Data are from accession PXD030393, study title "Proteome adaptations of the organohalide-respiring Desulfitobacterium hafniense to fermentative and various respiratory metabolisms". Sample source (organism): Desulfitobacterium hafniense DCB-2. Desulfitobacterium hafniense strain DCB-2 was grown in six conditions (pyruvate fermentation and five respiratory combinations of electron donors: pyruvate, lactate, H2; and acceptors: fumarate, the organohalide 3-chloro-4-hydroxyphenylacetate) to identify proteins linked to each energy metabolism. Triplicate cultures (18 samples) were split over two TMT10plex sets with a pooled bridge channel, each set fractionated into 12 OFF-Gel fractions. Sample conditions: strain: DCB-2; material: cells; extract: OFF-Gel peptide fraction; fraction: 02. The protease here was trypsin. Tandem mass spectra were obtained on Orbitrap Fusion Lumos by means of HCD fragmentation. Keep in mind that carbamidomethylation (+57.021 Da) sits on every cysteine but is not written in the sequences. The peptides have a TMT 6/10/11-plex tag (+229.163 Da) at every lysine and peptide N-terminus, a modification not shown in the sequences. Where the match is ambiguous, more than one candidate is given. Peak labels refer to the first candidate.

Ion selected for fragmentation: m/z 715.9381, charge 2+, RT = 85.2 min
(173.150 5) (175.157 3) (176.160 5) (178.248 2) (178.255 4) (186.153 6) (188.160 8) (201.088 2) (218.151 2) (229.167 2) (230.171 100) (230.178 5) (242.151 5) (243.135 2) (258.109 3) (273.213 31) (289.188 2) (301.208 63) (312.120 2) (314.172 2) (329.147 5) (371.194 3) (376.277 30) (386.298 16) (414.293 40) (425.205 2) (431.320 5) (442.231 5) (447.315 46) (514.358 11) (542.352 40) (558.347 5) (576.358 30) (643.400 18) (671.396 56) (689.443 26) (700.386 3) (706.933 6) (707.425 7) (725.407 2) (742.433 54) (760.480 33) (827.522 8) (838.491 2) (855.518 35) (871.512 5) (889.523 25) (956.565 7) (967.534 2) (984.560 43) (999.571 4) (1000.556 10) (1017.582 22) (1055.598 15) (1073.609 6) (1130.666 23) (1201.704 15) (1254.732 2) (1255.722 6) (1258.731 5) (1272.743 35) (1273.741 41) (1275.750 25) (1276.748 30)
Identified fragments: y1 +K = 376.277; y2 +A = 447.315; y3 +E = 576.358; y4 +L = 689.443; y5 +A = 760.480; y6 +E = 889.523; y7 +Q = 1017.582; y8 +L = 1130.666; b1 +A = 301.208; b2 +L = 414.293; b3 +Q = 542.352; b4 +E = 671.396; b5 +A = 742.433; b6 +L = 855.518; b7 +E = 984.560; b8 +A = 1055.598; y3-H2O = 558.347; y6-H2O = 871.512; y7-H2O = 999.571; y7-NH3 = 1000.556; b5-NH3 = 725.407; b6-NH3 = 838.491; b7-NH3 = 967.534; a1 = 273.213; a2 = 386.298; a3 = 514.358; a4 = 643.400; a6 = 827.522; a7 = 956.565; precursor-H2O++ = 706.933; precursor-NH3++ = 707.425; int EA = 201.088; int LQ = 242.151; int LE = 243.135; int QE = 258.109; int EAL = 314.172; int QEA = 329.147; int LQE = 371.194; int LQEA = 442.231; cleaved tag = 230.171
Sequences that fit:
  ALQEALEAK 99%
Chemical formula: C58[13C]8H113N13[15N]2O19
Calculated monoisotopic mass: 1429.8546 Da
Precursor mass error: +4.9 ppm
Bond coverage: 8 of 8
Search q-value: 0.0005
Protein match: Threonine--tRNA ligase (thrS, B8FZH0)
Residues: 439-447
Taxon: Desulfitobacterium hafniense
Termini: one end was not made by the enzyme
Residues the ladder does not order: none